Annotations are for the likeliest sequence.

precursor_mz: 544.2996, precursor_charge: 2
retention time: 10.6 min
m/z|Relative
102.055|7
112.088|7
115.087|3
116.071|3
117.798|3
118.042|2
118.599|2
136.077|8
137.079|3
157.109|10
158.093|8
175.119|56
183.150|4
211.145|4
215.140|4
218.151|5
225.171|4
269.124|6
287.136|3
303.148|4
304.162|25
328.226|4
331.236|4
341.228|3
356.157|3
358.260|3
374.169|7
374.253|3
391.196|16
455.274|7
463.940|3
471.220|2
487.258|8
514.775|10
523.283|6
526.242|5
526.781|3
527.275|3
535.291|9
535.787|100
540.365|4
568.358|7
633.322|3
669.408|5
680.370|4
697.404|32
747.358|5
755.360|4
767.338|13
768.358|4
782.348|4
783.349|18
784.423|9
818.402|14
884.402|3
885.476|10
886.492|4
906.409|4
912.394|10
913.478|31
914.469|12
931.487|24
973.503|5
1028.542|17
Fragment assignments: 175.119 (y1); 304.162 (y2); 391.196 (y3); 633.322 (y5); 747.358 (y6); 818.402 (y7); 931.487 (y8); 341.228 (b3); 455.274 (b4); 568.358 (b5); 697.404 (b6); 913.478 (b8); 157.109 (y1-H2O); 158.093 (y1-NH3); 287.136 (y2-NH3); 374.169 (y3-NH3); 914.469 (y8-NH3); 680.370 (b6-NH3); 540.365 (a5); 669.408 (a6); 885.476 (a8); 535.291 (prec-H2O^2); 535.787 (prec-NH3^2); 102.055 (immonium E); 112.088 (immonium R-NH3)
Shortlist:
* RIANLESER, very high, 99%
Modified residues: none; Monoisotopic mass: 1086.5782 Da; Precursor mass error: +5.9 ppm; Share of listed intensity explained: 66%; Backbone bonds with an ion: 8 of 8; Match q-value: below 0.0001; Protein: ATP synthase subunit b (atpF, Q72E00); Protein positions: 81-89; Measured neutral mass: 1086.585 Da; Order not shown by the fragments: none

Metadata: Species listed for the study: Nitratidesulfovibrio vulgaris str. Hildenborough and Methanococcus maripaludis S2. Sample conditions: material: whole cells; medium: CCMA medium, anaerobic, 37 °C; time: stationary phase. The digest was prepared with trypsin. MS/MS on Orbitrap Exploris 480, fragmentation by HCD.